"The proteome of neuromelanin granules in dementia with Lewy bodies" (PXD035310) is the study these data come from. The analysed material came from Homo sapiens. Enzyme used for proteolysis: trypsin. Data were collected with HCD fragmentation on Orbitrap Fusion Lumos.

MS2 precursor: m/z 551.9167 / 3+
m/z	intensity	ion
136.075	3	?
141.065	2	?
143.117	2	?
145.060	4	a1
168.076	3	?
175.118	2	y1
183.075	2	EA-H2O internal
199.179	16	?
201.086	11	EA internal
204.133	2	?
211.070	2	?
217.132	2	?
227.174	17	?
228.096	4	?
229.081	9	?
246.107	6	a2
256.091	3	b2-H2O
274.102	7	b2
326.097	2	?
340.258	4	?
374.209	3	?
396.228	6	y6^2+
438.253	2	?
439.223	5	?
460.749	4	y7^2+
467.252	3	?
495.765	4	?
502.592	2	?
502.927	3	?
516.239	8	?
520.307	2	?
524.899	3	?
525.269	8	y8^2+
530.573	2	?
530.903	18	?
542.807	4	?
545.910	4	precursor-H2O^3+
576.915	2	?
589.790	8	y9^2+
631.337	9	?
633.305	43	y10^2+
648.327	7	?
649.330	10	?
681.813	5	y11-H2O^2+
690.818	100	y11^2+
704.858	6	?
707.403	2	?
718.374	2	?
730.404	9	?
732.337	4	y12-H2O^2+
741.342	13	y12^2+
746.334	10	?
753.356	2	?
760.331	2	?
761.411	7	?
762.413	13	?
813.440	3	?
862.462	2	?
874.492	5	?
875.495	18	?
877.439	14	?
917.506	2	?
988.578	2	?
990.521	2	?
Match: [Carbamidomethyl]-DTDSEEEIREAFR
Certainty: 70%
Alternative assignments: D[Carbamidomethyl]TDSEEEIREAFR, probability 15%
From protein: Calmodulin-1 (CALM1, P0DP23) | Location: 79-91 | Precursor neutral mass: 1652.728 Da